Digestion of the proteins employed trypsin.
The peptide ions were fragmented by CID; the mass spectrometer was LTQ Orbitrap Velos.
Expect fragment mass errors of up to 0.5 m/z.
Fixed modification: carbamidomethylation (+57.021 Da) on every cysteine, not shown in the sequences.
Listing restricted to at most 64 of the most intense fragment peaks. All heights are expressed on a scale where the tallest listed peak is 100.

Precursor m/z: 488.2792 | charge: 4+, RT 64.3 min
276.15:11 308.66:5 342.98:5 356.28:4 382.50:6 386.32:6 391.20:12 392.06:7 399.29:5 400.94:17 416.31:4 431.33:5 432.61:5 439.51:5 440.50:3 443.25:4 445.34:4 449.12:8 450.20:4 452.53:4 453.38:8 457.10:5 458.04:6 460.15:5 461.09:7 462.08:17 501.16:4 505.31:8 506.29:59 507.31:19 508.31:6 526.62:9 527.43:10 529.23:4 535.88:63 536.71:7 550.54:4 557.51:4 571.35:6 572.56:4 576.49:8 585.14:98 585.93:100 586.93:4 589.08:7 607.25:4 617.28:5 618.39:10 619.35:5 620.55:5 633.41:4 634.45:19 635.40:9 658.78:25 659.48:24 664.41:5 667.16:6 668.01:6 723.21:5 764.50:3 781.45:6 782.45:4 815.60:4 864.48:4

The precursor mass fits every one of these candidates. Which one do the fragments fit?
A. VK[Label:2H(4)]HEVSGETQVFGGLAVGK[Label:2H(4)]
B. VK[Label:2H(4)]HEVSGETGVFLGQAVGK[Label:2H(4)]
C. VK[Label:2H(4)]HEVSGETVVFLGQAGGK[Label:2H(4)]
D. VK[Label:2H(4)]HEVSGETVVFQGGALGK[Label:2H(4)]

D, namely VK[Label:2H(4)]HEVSGETVVFQGGALGK[Label:2H(4)]. Matched b and y ions: 5 for A, 6 for B, 11 for C and 17 for D.

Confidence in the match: secure
Ion assignments: y8^2+ 391.20, y5 449.12, y6 506.29, y6 isotope 507.31, b10-H2O^2+ 526.62, b10^2+ 535.88, b11-H2O^2+ 576.49, b11^2+ 585.14, y7 634.45, y7 isotope 635.40, b12^2+ 658.78, y8 781.45